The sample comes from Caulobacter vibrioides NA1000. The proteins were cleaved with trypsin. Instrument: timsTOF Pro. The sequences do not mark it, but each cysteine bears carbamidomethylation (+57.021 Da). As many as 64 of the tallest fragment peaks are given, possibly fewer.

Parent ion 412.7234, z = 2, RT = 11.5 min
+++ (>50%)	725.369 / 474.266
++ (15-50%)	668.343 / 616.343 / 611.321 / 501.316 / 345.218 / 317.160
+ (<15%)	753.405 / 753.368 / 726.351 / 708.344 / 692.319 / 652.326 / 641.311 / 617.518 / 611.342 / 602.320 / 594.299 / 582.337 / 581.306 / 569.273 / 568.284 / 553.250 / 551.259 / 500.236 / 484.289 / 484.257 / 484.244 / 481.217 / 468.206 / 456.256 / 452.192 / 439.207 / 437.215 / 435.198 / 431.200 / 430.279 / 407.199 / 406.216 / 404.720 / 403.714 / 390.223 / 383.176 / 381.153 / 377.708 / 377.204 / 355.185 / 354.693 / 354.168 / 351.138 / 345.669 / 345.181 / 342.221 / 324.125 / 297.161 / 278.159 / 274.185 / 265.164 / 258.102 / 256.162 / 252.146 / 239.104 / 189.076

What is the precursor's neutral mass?
Neutral mass = 2 × (m/z − 1.00728) = 823.432 Da.

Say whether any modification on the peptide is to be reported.
No reportable modification.

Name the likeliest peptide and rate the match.
VGGHEAVR
How sure: 99%

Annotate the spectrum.
y2+	274.185
y5-H2O++	297.161
int(GHE)	324.125
y3+	345.218
parent-H2O++	403.714
y4-H2O+	456.256
y4+	474.266
b6+	551.259
y5-NH3+	594.299
y5+	611.321
y6+	668.343
y7-NH3+	708.344
y7+	725.369

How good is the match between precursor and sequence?
Calculation gives m/z 412.7223, hence an error of +2.7 ppm.

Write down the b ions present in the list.
b6.

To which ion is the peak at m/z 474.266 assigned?
m/z 474.266 corresponds to y4+, i.e. the last 4 residues (EAVR), charge 1+.